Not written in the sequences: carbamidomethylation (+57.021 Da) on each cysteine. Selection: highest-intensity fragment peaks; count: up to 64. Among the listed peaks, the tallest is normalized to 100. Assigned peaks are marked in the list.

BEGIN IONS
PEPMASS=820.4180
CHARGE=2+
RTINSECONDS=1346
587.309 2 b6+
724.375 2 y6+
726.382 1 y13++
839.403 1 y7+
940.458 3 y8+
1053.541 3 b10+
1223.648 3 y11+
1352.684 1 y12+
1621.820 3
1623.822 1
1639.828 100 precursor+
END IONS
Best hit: STVEGIITDHVNAQR (90%)
Chemical formula: C68H114N22O25; Error: -6.8 ppm; From protein: NAD-dependent epimerase/dehydratase domain-containing protein (PDIGIT_LOCUS1920, A0A9W4XKY6); Observed mass: 1638.821 Da; Stretches of unproven order: S1-T2, G5-I6, V11-R15

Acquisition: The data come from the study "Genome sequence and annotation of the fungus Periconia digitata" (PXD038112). Biological source: Periconia digitata. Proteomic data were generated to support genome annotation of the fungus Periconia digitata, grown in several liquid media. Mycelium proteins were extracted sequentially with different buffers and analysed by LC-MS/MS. Experimental condition: strain: Y3 (CNCM I-4278); material: mycelium. Enzyme: trypsin. MS/MS acquired on timsTOF Pro.